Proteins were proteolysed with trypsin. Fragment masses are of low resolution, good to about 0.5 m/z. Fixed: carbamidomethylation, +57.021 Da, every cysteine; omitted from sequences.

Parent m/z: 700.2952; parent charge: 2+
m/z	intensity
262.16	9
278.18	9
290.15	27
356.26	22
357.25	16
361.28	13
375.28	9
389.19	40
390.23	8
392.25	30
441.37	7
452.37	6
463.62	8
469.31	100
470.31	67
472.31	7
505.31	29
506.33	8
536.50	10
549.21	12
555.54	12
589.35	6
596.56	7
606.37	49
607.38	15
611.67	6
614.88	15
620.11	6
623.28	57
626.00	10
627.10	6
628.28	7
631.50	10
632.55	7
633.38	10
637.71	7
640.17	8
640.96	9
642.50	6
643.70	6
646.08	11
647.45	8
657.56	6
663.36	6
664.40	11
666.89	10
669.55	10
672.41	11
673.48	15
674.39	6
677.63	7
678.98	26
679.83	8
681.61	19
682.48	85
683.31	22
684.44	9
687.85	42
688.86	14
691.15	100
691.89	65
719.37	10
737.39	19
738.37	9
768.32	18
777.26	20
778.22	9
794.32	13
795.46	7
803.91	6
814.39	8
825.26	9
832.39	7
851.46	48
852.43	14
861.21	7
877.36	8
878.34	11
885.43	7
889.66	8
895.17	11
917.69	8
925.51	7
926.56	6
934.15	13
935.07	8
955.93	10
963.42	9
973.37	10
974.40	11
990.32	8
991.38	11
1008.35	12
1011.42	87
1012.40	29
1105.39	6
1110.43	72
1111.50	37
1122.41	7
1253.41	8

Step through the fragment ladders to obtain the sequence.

A precursor at m/z 700.2952 with charge 2+ means a neutral mass of 1398.576 Da.

y ladder, starting at 19.018 for water plus a proton, read from the C-terminus:
y2 278.18: +259.16 = a gap (could be C(+57.02) + V, or K/Q + M, in either order)
y3 392.25: +114.07 = N
y4 505.31: +113.06 = L/I
y5 606.37: +101.06 = T
y6 737.39: +131.02 = M
y7 851.46: +114.07 = N
y8 1011.42: +159.96 = C(+57.02)
y9 1110.43: +99.01 = V
What remains between the final y ion and the whole peptide (MH+)? 289.15 = a gap (could be C(+57.02) + E, in either order)

Stepping through the b ions from the N-terminus, beginning from a proton (1.007):
b2 290.15: +289.14 = a gap (could be C(+57.02) + E, in either order)
b3 389.19: +99.04 = V
b4 549.21: +160.02 = C(+57.02)
b5 663.36: +114.15 = N
b6 794.32: +130.96 = M
b8 1008.35: +214.03 = a gap (could be D + V, or L/I + T, in either order)
b9 1122.41: +114.06 = N
b10 1253.41: +131.00 = M
Subtract the last b ion from the whole peptide (MH+, less water): 128.16 = K/Q

So far the sequence reads <gap 289.14>VCNMTLNM(K/Q), with masses in place of the unread parts. I and L are not distinguished.

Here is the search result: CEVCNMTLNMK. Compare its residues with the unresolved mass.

- C[Carbamidomethyl]E: calculated 289.073, observed 289.14
Total: 1398.576 Da calculated, 1398.576 Da from the precursor.

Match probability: 0.99
Peak labels: 691.15 p-H2O^2, 1011.42 y8, 1110.43 y9, 606.37 y5, 851.46 y7, 389.19 b3, 1111.50 y9 M+1, 392.25 y3, 1012.40 y8 M+1, 505.31 y4, 290.15 b2, 777.26 b6-NH3, 737.39 y6, 607.38 y5 M+1, 852.43 y7 M+1, 361.28 a3, 794.32 b6, 549.21 b4, 1008.35 b8, 878.34 b7-NH3, 991.38 b8-NH3, 719.37 y6-H2O, 778.22 b6-NH3 M+1, 738.37 y6 M+1, 262.16 a2, 278.18 y2, 877.36 b7-H2O, 390.23 b3 M+1, 1253.41 b10, 795.46 b6 M+1, 1122.41 b9, 589.35 y5-NH3, 663.36 b5, 1105.39 b9-NH3